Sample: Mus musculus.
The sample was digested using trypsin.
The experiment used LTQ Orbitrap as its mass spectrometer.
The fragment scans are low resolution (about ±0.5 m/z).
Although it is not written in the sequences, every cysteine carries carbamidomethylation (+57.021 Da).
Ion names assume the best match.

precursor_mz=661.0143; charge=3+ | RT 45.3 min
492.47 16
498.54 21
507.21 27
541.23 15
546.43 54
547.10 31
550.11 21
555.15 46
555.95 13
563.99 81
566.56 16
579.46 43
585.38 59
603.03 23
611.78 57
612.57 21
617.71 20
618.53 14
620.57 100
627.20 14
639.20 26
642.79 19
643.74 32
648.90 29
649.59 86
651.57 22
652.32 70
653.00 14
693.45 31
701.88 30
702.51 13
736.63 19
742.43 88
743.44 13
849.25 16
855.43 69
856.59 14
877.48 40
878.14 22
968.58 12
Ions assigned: 492.47 -> y4; 579.46 -> y5; 742.43 -> y6; 855.43 -> y7; 968.58 -> y8; 849.25 -> y14++; 566.56 -> y14+++; 877.48 -> y15++; 585.38 -> y15+++; 507.21 -> b9++; 563.99 -> b10++; 620.57 -> b11++; 701.88 -> b12++; 736.63 -> y12++ or b13-H2O++; 743.44 -> y6 M+1; 856.59 -> y7 M+1
Best match: LNGPQDHNHLLYSTIPR[Label:13C(6)]
Match confidence: high, 99%
Modified residues: a heavy SILAC label on R17
Chemical formula: C81[13C]6H135N27O26
Precursor error: -3.1 ppm
Intensity explained: 47%
Cleavages seen: 7 of 16
Observed mass: 1980.021 Da
Order taken from the database: L1-N2, P4-H9, T14-R17